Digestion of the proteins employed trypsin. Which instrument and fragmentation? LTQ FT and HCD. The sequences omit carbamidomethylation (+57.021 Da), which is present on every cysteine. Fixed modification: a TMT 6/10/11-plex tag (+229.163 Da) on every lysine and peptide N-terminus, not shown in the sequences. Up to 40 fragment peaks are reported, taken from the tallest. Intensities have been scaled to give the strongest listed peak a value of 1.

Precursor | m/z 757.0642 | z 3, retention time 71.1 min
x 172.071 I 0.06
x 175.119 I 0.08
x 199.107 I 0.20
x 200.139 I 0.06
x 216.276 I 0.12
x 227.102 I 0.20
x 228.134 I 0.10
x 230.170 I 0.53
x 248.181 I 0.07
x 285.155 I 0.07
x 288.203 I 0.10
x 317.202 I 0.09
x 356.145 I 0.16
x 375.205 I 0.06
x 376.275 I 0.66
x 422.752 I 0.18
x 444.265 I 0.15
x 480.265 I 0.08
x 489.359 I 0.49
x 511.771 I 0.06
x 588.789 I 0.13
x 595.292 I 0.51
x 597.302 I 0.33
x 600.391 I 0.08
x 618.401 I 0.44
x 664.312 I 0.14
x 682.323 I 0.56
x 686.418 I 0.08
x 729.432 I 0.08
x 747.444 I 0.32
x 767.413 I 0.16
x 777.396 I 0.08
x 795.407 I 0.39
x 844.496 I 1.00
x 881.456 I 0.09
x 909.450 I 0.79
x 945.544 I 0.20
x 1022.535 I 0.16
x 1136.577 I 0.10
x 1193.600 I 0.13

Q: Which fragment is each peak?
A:
* 376.275 = y1
* 489.359 = y2
* 618.401 = y3
* 747.444 = y4
* 844.496 = y5
* 422.752 = y5 2+
* 945.544 = y6
* 317.202 = b1
* 480.265 = b2
* 595.292 = b3
* 682.323 = b4
* 795.407 = b5
* 909.450 = b6
* 1022.535 = b7
* 1136.577 = b8
* 1193.600 = b9
* 600.391 = y3-H2O
* 729.432 = y4-H2O
* 664.312 = b4-H2O
* 777.396 = b5-H2O
* 767.413 = a5
* 881.456 = a6
* 172.071 = int(NG)
* 199.107 = int(TP)
* 200.139 = int(LN-CO)
* 227.102 = int(PE)
* 228.134 = int(LN)
* 285.155 = int(LNG)
* 356.145 = int(PEE)
* 230.170 = whole tag

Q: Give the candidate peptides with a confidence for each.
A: SYDSLNLNGMTPEELK (high)

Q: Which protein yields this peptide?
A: Hemocyanin type 1 (A0A7R6RYX0), residues 293 to 308.

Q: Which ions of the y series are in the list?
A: y1, y2, y3, y4, y5 and y6.

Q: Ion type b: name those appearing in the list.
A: b1, b2, b3, b4, b5, b6, b7, b8 and b9.